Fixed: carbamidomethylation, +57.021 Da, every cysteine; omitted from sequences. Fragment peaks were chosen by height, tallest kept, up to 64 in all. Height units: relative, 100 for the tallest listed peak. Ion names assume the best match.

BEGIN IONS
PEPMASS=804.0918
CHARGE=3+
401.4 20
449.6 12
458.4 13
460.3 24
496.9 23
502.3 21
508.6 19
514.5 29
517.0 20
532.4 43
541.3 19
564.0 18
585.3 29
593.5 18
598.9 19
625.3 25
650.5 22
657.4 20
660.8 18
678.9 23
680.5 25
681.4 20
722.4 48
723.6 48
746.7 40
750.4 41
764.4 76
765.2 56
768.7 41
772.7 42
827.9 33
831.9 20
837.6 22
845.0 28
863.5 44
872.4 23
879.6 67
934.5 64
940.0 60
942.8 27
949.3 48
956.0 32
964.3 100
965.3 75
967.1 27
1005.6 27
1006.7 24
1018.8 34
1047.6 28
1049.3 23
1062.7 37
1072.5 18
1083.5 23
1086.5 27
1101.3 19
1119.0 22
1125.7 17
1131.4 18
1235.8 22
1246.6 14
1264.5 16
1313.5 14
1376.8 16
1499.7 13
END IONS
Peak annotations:
- 401.4: y3
- 514.5: y4
- 585.3: y5
- 863.5: y7
- 934.5: y8
- 1047.6: y9
- 1246.6: y11
- 845.0: y15^2
- 502.3: b5
- 722.4: b7
- 831.9: b16^2
- 1005.6: b19^2
- 541.3: b6-H2O
- 940.0: b18-H2O^2
- 949.3: b9 or b18^2
Ranking:
#1 SAETLGYLNSQQALADYAILIR (0.99)
PTMs: none
Molecular formula: C107H172N28O35
Theoretical neutral mass: 2409.2540 Da
Cleavages seen: 10 of 21

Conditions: Sample: Arabidopsis thaliana. Proteins were cut into peptides with trypsin. For these measurements the instrument was LTQ Orbitrap Velos. Low-resolution MS/MS; allow 0.5 m/z on fragment masses.